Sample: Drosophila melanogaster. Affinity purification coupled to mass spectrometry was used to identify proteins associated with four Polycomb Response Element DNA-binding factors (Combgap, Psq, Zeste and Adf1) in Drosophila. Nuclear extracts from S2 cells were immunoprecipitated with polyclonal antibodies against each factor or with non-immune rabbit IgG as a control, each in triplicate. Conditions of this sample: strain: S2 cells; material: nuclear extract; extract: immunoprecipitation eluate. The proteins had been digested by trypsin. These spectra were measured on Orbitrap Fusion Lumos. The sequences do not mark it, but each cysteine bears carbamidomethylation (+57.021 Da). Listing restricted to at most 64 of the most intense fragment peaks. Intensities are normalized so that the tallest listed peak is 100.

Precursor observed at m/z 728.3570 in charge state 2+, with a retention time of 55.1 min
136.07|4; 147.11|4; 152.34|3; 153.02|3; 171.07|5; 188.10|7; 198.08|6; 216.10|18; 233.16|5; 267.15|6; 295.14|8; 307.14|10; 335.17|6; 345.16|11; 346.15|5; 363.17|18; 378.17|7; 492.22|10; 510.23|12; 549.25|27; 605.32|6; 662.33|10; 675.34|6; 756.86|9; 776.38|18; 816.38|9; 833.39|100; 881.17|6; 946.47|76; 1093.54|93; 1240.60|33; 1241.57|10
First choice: NTFFLGNIGNACK - 99%
Molecular formula: C64H98N18O19S
Calculated mass: 1454.6976 Da
Precursor error: +1.2 ppm
Explained intensity: 90%
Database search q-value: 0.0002
Source protein: Cytokine-like nuclear factor N-PAC (Ndf, Q8T079)
Position in protein: 472-484
Order not fixed by the main ion series: N1-T2
Annotated peaks: 833.39 [y8], 1093.54 [y10], 946.47 [y9], 1240.60 [y11], 549.25 [y5], 776.38 [y7], 363.17 [b3], 216.10 [b2], 510.23 [b4], 345.16 [b3-H2O], 492.22 [y4], 307.14 [y2], 662.33 [y6], 816.38 [y8-NH3], 295.14 [FF internal], 378.17 [y3], 188.10 [a2], 198.08 [b2-H2O], 335.17 [a3], 605.32 [b5-H2O], 267.15 [FF-CO internal], 346.15 [b3-NH3], 147.11 [y1]